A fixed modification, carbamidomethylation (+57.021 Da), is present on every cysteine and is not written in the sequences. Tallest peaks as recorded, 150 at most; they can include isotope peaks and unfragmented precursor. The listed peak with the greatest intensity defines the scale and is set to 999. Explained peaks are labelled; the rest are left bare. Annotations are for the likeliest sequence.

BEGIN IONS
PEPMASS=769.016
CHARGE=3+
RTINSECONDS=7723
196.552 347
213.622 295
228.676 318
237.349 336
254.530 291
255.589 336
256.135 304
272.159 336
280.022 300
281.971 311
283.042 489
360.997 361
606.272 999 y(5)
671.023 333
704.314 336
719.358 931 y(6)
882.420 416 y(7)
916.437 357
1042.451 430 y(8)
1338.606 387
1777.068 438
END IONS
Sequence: LVLDYLAACDECYISDQEK (0.60)
Precursor neutral mass: 2304.026 Da

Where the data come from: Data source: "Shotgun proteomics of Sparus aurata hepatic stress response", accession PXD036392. The material is from Sparus aurata. Proteolysis: trypsin. Note that the instrument was Q Exactive.